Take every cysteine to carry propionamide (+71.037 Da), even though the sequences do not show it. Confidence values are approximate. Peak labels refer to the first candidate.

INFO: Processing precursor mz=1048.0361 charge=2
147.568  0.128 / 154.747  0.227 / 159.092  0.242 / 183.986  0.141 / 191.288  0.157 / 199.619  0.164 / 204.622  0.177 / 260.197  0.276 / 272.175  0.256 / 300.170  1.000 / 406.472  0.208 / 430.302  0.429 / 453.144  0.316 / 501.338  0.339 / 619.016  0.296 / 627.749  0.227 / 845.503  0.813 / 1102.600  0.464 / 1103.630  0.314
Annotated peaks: 260.20 -> y2 +LK | 430.30 -> y4 +GI | 501.34 -> y5 +A | 845.50 -> y9 | 1102.60 -> y11 +QE | 300.17 -> b2 +LW | 272.18 -> a2 | 453.14 -> int YCD | 159.09 -> immonium W
Leading candidate: LWYCDLQQESSGIAGILK
Conf.: 0.90
PTMs: only the fixed ones
Elemental formula: C94H147N23O29S
Mass error: +5.8 ppm
Matched intensity: 67%
Cleavages seen: 6 of 17
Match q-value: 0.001
Taxon: Homo sapiens
Order taken from the database: L1-W2, Y3-Q7, Q8-E9, S10-I13, G15-I16, L17-K18

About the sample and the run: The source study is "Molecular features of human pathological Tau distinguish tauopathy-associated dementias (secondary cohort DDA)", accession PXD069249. The biological source of the sample is Homo sapiens. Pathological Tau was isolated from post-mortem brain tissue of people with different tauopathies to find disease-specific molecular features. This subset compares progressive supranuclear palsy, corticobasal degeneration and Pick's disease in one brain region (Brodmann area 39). Experimental condition: material: brain tissue, Brodmann area 39; extract: sarkosyl-insoluble fraction; clinical group: progressive supranuclear palsy. Digestion: trypsin. Acquired on Q Exactive HF with HCD.